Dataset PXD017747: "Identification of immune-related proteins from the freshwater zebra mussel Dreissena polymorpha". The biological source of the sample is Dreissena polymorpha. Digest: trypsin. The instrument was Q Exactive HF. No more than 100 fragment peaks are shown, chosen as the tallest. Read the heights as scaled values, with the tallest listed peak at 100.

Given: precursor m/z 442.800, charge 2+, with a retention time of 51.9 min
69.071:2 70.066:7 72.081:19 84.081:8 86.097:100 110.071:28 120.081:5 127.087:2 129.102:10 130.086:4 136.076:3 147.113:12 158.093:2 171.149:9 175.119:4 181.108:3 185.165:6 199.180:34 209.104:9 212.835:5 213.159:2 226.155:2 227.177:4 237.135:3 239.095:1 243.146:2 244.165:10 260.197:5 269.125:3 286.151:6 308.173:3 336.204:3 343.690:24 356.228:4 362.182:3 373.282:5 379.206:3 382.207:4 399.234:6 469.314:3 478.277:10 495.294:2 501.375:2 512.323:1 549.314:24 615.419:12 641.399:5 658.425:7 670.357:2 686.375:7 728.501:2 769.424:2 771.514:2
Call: LINK(carb)LLK (moderate, 70%) / something else (very low, 30%)
Labelled peaks:
84.08 imm(K-NH3)
86.10 imm(L/I)
129.10 y1-H2O
130.09 y1-NH3
147.11 y1
199.18 a2
227.18 b2
260.20 y2
286.15 int. NK(carb)
373.28 y3
399.23 int. INK(carb)
495.29 b4-NH3
512.32 b4
641.40 y5-NH3
658.43 y5
771.51 y6